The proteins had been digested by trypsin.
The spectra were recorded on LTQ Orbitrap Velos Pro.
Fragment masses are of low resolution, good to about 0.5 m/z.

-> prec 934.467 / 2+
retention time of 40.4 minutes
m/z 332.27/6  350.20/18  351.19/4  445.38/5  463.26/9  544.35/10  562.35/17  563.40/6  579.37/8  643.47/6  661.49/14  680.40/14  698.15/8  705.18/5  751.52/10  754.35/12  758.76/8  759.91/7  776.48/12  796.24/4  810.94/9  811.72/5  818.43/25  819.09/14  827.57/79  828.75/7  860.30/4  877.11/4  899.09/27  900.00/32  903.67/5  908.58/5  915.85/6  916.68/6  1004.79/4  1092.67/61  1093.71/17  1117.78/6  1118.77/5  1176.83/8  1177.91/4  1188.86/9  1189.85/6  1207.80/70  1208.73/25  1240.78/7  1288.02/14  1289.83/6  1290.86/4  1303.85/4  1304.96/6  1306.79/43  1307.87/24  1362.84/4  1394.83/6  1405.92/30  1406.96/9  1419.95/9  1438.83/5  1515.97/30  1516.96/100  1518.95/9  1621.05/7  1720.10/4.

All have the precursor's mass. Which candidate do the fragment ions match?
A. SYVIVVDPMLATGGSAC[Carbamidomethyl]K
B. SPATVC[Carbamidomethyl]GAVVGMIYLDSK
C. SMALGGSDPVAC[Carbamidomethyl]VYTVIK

Candidate A: SYVIVVDPMLATGGSAC[Carbamidomethyl]K.

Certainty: 0.99
Ions assigned: 579.37 = y6, 680.40 = y7, 751.52 = y8, 1092.67 = y11, 1207.80 = y12, 1306.79 = y13, 1405.92 = y14, 1518.95 = y15, 350.20 = b3, 463.26 = b4, 661.49 = b6, 776.48 = b7, 1004.79 = b9, 1117.78 = b10, 1188.86 = b11, 1289.83 = b12, 332.27 = b3-H2O, 445.38 = b4-H2O, 544.35 = b5-H2O, 643.47 = b6-H2O, 562.35 = y6-NH3 or b5, 351.19 = b3 iso1, 1093.71 = y11 iso1, 1118.77 = b10 iso1, 1189.85 = b11 iso1, 1208.73 = y12 iso1, 1290.86 = b12 iso1, 1307.87 = y13 iso1, 1406.96 = y14 iso1